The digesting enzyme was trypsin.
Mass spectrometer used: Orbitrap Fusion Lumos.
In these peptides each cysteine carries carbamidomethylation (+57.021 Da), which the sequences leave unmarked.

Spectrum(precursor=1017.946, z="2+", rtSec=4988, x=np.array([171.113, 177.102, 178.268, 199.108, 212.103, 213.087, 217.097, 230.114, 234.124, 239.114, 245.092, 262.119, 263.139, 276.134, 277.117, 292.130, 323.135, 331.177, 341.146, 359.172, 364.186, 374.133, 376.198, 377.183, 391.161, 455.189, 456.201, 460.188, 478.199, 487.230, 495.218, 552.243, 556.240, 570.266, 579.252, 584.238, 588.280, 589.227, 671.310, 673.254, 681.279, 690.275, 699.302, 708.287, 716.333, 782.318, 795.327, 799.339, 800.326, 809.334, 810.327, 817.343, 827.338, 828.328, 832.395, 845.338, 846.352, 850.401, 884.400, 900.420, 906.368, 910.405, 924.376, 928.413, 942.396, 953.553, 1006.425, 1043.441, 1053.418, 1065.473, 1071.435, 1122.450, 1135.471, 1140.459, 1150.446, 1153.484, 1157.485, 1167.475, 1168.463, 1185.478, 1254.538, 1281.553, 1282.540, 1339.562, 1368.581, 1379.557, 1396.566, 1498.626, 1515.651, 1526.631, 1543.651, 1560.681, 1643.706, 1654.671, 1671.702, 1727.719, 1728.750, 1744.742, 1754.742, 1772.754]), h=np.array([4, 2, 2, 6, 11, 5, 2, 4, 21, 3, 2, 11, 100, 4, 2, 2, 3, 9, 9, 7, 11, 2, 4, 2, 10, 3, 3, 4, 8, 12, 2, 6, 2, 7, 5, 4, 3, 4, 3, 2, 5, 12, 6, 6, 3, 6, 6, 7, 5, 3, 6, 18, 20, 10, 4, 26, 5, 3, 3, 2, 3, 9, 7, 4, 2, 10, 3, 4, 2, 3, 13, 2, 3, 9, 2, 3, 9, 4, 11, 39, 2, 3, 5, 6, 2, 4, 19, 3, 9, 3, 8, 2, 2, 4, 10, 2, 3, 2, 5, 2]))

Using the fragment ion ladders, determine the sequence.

Precursor m/z 1017.946 at 2+ works out to 2033.877 Da neutral mass.

Stepping through the y ions from the C-terminus, beginning from water plus a proton (19.018):
y2 263.139: +244.121 = possibly F + P, or L/I + M
y3 364.186: +101.047 = T
y? 850.401: +486.215 = a stretch of undetermined residues
Delta (MH+ - last y): 1184.48 = a stretch of undetermined residues

Here is the b series, read from the N-terminus and starting from a proton (1.007):
b2 262.119: +261.112 = possibly F + N
b3 391.161: +129.042 = E
b4 478.199: +87.038 = S
b6 708.287: +230.088 = possibly E + T
b7 845.338: +137.051 = H
b8 942.396: +97.058 = P
b9 1071.435: +129.039 = E
b10 1185.478: +114.043 = N
b11 1282.540: +97.062 = P
b12 1339.562: +57.022 = G
b13 1396.566: +57.004 = G
b14 1543.651: +147.085 = F
b15 1671.702: +128.051 = Q
b16 1772.754: +101.052 = T
Beyond the last b ion, up to the whole peptide (MH+, less water): 244.12 = possibly F + P, or L/I + M

Sequence with mass gaps: [261.112]ES[230.088]HPENPGGFQT[244.121].

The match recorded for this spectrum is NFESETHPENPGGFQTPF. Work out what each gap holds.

261.112: NF, 261.111 by calculation
230.088: ET, 230.090 by calculation
244.121: PF, 244.121 by calculation
Its calculated mass is 2033.876 Da, and the precursor gives 2033.877.

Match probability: 99%
Peak assignments: 263.139 y2, 364.186 y3, 850.401 y8, 262.119 b2, 391.161 b3, 478.199 b4, 708.287 b6, 845.338 b7, 942.396 b8, 1071.435 b9, 1185.478 b10, 1282.540 b11, 1339.562 b12, 1396.566 b13, 1543.651 b14, 1671.702 b15, 1772.754 b16, 832.395 y8-H2O, 245.092 b2-NH3, 374.133 b3-NH3, 460.188 b4-H2O, 589.227 b5-H2O, 690.275 b6-H2O, 827.338 b7-H2O, 828.328 b7-NH3, 924.376 b8-H2O, 1053.418 b9-H2O, 1167.475 b10-H2O, 1168.463 b10-NH3, 584.238 b10-H2O++, 1379.557 b13-NH3, 1526.631 b14-NH3, 1654.671 b15-NH3, 1754.742 b16-H2O, 234.124 a2, 817.343 a7, 1043.441 a9, 1157.485 a10, 1254.538 a11, 1368.581 a13, 1515.651 a14, 1643.706 a15, 171.113 TP-CO internal, 199.108 TP internal, 212.103 NP internal, 230.114 QT internal, 239.114 TH internal, 276.134 FQ internal, 277.117 FE internal, 323.135 PEN-H2O internal, 341.146 PEN internal, 359.172 PGGF internal, 377.183 FQT internal, 455.189 SETH internal, 487.230 PGGFQ internal, 495.218 PENPG internal, 552.243 PENPGG internal, 588.280 PGGFQT internal